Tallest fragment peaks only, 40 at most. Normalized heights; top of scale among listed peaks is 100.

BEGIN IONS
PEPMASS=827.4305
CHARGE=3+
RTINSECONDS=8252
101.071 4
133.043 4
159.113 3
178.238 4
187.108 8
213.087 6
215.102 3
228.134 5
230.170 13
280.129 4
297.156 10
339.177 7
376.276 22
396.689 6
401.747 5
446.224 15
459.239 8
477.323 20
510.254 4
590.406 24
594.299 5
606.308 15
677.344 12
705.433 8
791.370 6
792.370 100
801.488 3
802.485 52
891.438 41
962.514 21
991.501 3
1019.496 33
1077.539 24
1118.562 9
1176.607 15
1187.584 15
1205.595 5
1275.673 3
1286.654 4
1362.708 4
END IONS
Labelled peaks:
* 376.28 = y1
* 477.32 = y2
* 590.41 = y3
* 705.43 = y4
* 802.49 = y5
* 401.75 = y5^2
* 962.51 = y6
* 1077.54 = y7
* 1176.61 = y8
* 1275.67 = y9
* 1362.71 = y10
* 459.24 = b2
* 606.31 = b3
* 677.34 = b4
* 792.37 = b5
* 891.44 = b6
* 1019.50 = b7
* 1118.56 = b8
* 1205.60 = b9
* 1187.58 = b9-H2O
* 1286.65 = b10-H2O
* 991.50 = a7
* 159.11 = int VS-CO
* 187.11 = int VS
* 213.09 = int PD
* 215.10 = int DV
* 228.13 = int VQ
* 101.07 = Q immonium
* 133.04 = C(cam) immonium
* 230.17 = intact tag
Likeliest peptide: [+229.1629]-DNFADVQVSVVDC[+57.0215]PDLTK[+229.1629]
Assignment confidence: very high
Mods: a TMT 6/10/11-plex tag on the N-terminus, carbamidomethylation on C13 and a TMT 6/10/11-plex tag on K18 | Elemental formula: C102[13C]8H176N24[15N]2O36S | Calculated monoisotopic mass: 2479.2670 Da | Bonds covered: 16 of 17 | Protein: Chromosome 11 open reading frame 54 (CD1H11orf54, A0ABI7XIT2) | Taxon: Felis catus

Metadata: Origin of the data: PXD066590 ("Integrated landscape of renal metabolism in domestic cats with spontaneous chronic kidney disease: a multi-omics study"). This sample is of Felis catus origin. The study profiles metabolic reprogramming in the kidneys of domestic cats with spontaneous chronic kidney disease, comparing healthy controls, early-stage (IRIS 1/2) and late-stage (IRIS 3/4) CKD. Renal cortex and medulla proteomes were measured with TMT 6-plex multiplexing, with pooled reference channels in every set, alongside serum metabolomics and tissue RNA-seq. Conditions of this sample: material: kidney cortex. Digestion of the proteins employed trypsin. Instrument of acquisition: Orbitrap Fusion Lumos.